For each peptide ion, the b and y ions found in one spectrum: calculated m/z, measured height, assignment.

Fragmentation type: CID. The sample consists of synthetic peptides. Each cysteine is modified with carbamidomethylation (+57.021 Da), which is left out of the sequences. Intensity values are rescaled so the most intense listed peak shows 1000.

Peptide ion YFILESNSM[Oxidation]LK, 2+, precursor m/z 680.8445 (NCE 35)
(260.197, 30) y2
(311.139, 630) b2
(407.232, 60) y3
(424.223, 470) b3
(494.264, 130) y4
(525.779, 140) y9^2
(537.307, 200) b4
(599.313, 40) y10^2
(608.307, 200) y5
(666.350, 240) b5
(695.339, 710) y6
(753.382, 70) b6
(824.382, 930) y7
(867.425, 40) b7
(937.466, 1000) y8
(954.457, 30) b8
(1050.550, 660) y9
(1101.492, 50) b9
(1197.618, 40) y10
(1214.576, 80) b10

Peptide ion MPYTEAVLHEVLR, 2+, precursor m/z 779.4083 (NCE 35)
(288.203, 30) y2
(383.732, 10) y6^2
(387.271, 110) y3
(392.164, 190) b3
(433.266, 10) y7^2
(468.785, 30) y8^2
(493.212, 50) b4
(516.314, 280) y4
(533.306, 30) y9^2
(583.830, 180) y10^2
(586.276, 40) b10^2
(622.254, 130) b5
(635.810, 20) b11^2
(653.373, 810) y5
(665.362, 570) y11^2
(692.352, 20) b12^2
(693.291, 140) b6
(713.888, 1000) y12^2
(766.457, 890) y6
(792.360, 80) b7
(865.525, 500) y7
(905.444, 120) b8
(936.562, 670) y8
(1042.503, 190) b9
(1065.605, 410) y9
(1166.653, 500) y10
(1171.545, 110) b10
(1270.614, 90) b11
(1329.716, 230) y11
(1383.698, 120) b12
(1426.769, 50) y12

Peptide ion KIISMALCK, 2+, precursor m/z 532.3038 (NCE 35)
(242.186, 50) b2
(307.143, 70) y2
(355.270, 70) b3
(420.228, 40) y3
(442.302, 20) b4
(459.251, 20) b8^2
(468.256, 10) y8^2
(491.265, 100) y4
(573.343, 50) b5
(622.305, 80) y5
(644.380, 50) b6
(709.337, 390) y6
(757.464, 80) b7
(822.421, 1000) y7
(917.495, 100) b8
(935.505, 610) y8

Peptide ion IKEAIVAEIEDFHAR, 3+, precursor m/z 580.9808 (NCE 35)
(175.119, 10) y1
(242.186, 80) b2
(246.156, 30) y2
(265.645, 10) y4^2
(323.159, 20) y5^2
(371.229, 50) b3
(383.215, 50) y3
(387.680, 20) y6^2
(427.753, 20) b8^2
(442.266, 30) b4
(444.222, 80) y7^2
(484.295, 20) b9^2
(508.743, 30) y8^2
(530.283, 60) y4
(544.262, 120) y9^2
(548.816, 20) b10^2
(555.350, 90) b5
(593.796, 90) y10^2
(645.310, 110) y5
(650.338, 80) y11^2
(654.419, 50) b6
(685.857, 190) y12^2
(725.456, 40) b7
(748.393, 40) b13^2
(750.378, 1000) y13^2
(774.353, 150) y6
(783.912, 40) b14^2
(814.426, 100) y14^2
(854.498, 80) b8
(887.437, 60) y7
(967.582, 20) b9
(1016.480, 40) y8
(1087.517, 50) y9
(1186.585, 10) y10
(1211.652, 10) b11